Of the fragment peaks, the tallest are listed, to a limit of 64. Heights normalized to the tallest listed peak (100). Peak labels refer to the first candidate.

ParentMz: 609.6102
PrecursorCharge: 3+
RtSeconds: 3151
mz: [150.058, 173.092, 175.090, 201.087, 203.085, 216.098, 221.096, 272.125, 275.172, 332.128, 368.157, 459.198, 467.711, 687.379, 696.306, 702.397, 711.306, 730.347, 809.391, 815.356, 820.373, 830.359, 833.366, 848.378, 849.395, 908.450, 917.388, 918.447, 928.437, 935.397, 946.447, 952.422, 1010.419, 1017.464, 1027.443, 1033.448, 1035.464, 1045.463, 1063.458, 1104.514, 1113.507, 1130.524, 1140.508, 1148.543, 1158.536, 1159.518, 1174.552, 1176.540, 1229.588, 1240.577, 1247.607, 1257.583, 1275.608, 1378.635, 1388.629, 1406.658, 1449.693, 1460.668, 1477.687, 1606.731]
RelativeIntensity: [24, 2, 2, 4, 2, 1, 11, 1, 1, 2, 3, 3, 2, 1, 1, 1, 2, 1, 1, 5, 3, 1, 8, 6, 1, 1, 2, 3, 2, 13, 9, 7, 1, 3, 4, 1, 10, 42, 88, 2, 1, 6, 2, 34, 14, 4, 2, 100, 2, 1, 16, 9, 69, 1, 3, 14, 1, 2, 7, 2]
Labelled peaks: 150.058 y1+, 173.092 internal AE-CO, 201.087 internal AE, 203.085 y2-H2O+, 216.098 internal SQ, 221.096 y2+, 272.125 internal AEA, 332.128 y3-H2O+, 368.157 b3+, 459.198 b8-H2O++, 711.306 b6+, 830.359 b7-H2O+, 917.388 b8-H2O+, 935.397 b8+, 1035.464 a9+, 1063.458 b9+, 1148.543 a10+, 1158.536 b10-H2O+, 1159.518 b10-NH3+, 1176.540 b10+, 1247.607 a11+, 1275.608 b11+, 1388.629 b12-H2O+, 1406.658 b12+, 1449.693 a13+, 1460.668 b13-NH3+, 1477.687 b13+, 1606.731 b14+
Peptide call: TEHTQNHSQIVMAEAM (98%)
Molecular formula: C74H119N23O27S2
Theoretical neutral mass: 1825.8087 Da
Error: +0.0 ppm
Neutral mass: 1825.809 Da
Peptide ends: one end was not made by the enzyme
Order not shown by the fragments: T1-H3, T4-N6, H7-S8

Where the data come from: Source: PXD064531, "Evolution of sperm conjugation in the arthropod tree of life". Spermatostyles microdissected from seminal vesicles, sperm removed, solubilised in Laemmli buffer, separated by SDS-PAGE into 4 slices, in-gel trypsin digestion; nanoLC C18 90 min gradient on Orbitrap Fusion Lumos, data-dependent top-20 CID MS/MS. The sample: organism: Cuerna striata; material: spermatostyles (pooled from several males); extract: SDS-PAGE gel slice, in-gel tryptic digest; fraction: gel slice 3. Digestion of the proteins employed trypsin. Instrument = Orbitrap Fusion Lumos.